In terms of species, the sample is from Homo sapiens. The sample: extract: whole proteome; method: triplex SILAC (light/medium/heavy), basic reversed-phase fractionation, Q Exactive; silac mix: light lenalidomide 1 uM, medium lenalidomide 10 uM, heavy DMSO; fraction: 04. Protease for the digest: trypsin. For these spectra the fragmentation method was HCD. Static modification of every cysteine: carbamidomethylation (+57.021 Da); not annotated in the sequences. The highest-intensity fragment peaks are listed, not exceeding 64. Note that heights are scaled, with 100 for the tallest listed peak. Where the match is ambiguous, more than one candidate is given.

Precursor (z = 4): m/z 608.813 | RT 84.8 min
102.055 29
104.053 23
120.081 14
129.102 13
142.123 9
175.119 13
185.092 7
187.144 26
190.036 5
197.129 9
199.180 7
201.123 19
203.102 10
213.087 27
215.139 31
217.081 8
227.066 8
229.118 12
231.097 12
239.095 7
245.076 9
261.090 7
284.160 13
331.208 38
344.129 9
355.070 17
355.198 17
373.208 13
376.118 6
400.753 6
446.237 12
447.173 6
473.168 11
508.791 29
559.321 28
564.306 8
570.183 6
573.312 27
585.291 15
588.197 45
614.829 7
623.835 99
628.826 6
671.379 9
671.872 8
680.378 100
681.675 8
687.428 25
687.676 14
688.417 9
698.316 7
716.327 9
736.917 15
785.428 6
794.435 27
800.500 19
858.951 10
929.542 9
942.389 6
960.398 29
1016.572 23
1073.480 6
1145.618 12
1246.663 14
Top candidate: ITSAPDMEDILTESEIKLDGVR
Probability: 99%
Modified residues: none
Calculated mass: 2431.2152 Da
Source protein: Translin-associated protein X (TSNAX, Q99598)
Precursor neutral mass: 2431.223 Da
Order taken from the database: I1-T2, S3-A4, P5-D6, I16-K17, G20-V21
Peak identities: 102.055 (imm. E) | 104.053 (imm. M) | 175.119 (y1) | 185.092 (internal PD-CO) | 187.144 (a2) | 197.129 (b2-H2O) | 201.123 (internal DI-CO) | 203.102 (internal TE-CO) | 213.087 (internal PD) | 215.139 (b2) | 217.081 (internal ES) | 227.066 (internal ED-H2O) | 229.118 (internal DI) | 231.097 (internal TE) | 245.076 (internal ED) | 261.090 (internal ME) | 284.160 (b3-H2O) | 331.208 (y3) | 344.129 (internal PDM) | 355.198 (b4-H2O) | 373.208 (b4) | 376.118 (internal DME) | 400.753 (y7++) | 446.237 (y4) | 447.173 (internal TESE) | 473.168 (internal PDME) | 508.791 (y9++) | 559.321 (y5) | 564.306 (y10-H2O++) | 573.312 (y10++) | 585.291 (b6) | 588.197 (internal PDMED) | 614.829 (y11-H2O++) | 623.835 (y11++) | 671.379 (y12-H2O++) | 680.378 (y12++) | 698.316 (b7-H2O) | 716.327 (b7) | 736.917 (y13++) | 785.428 (y14-H2O++) | 794.435 (y14++) | 800.500 (y7) | 858.951 (y15++) | 929.542 (y8) | 942.389 (b9-H2O) | 960.398 (b9) | 1016.572 (y9) | 1073.480 (b10) | 1145.618 (y10) | 1246.663 (y11)